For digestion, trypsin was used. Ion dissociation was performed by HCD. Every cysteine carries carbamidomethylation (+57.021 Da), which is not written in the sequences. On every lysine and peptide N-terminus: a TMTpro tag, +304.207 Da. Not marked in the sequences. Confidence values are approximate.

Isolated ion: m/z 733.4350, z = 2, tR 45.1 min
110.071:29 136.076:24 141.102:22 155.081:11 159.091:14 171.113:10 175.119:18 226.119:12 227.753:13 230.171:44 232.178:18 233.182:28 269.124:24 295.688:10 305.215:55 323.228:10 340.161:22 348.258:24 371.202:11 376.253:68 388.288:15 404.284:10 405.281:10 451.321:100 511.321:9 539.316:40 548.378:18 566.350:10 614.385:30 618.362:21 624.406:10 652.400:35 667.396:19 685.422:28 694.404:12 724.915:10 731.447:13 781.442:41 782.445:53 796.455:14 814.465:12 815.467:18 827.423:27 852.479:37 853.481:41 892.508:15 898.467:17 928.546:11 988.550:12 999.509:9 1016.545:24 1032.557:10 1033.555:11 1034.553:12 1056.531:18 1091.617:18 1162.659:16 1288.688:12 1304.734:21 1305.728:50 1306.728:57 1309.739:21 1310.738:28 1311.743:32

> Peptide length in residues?
The peptide is 7 residues long.

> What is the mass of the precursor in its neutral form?
(m/z − 1.00728) × 2 = 1464.855 Da.

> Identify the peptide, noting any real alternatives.
AYLEAYK
Certainty: 99%

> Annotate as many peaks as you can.
136.08 Imm-Y | 305.22 tag ion | 348.26 a1 | 376.25 b1 | 451.32 y1 | 511.32 a2 | 539.32 b2 | 614.39 y2 | 624.41 a3 | 652.40 b3 | 685.42 y3 | 724.92 precursor-NH3²⁺ | 781.44 b4 | 796.46 y4-H2O | 814.47 y4 | 852.48 b5

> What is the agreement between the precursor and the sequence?
The calculated value is m/z 733.4310, and the resulting error is +5.5 ppm.

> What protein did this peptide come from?
Ethanolamine kinase 1 (ETNK1, Q9HBU6), residues 372 to 378.

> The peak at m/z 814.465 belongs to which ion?
At m/z 814.465: y4, corresponding to the last 4 residues (EAYK), charge 1+.